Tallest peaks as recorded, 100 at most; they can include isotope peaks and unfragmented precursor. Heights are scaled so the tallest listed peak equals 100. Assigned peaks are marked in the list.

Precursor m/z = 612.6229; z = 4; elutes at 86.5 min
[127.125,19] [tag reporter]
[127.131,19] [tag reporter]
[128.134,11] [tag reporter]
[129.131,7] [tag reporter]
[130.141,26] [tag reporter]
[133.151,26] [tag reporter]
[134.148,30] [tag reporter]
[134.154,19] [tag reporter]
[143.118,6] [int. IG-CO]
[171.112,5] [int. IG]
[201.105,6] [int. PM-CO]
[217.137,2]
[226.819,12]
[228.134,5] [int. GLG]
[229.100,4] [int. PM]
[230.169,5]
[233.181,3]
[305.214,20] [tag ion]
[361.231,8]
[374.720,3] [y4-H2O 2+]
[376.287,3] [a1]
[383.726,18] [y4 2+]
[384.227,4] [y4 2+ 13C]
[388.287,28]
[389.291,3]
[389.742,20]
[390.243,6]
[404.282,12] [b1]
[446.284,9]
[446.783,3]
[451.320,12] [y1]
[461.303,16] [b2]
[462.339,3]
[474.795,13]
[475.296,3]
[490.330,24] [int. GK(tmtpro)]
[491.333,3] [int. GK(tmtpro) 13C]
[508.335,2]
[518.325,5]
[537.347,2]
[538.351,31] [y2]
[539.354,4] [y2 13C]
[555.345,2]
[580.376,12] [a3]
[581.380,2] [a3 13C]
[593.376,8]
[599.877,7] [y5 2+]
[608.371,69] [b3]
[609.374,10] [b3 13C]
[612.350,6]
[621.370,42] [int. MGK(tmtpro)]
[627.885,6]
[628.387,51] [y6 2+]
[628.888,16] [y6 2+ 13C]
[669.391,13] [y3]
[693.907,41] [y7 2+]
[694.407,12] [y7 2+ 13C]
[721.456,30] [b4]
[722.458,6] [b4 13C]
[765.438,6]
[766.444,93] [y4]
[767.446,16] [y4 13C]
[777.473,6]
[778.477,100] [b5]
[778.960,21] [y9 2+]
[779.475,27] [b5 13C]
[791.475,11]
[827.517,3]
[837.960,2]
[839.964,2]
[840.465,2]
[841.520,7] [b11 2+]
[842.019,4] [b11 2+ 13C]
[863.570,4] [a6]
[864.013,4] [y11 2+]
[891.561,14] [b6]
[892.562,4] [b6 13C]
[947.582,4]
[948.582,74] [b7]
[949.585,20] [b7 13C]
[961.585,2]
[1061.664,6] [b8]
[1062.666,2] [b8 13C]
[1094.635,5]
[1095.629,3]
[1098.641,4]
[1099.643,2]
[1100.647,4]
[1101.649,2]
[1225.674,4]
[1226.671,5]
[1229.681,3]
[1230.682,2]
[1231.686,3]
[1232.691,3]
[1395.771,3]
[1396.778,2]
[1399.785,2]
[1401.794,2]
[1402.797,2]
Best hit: (tmtpro)-VGFIGLGIMGK(tmtpro)PMSK(tmtpro)
Confidence in the match: near certain, 99%
Other contenders: n/a
Calculated mass: 2446.4626 Da
Mass error: -0.0 ppm
Observed mass: 2446.462 Da
Residues whose order the peaks leave open: none

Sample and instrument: The digesting enzyme was trypsin. Acquisition instrument: Orbitrap Fusion Lumos.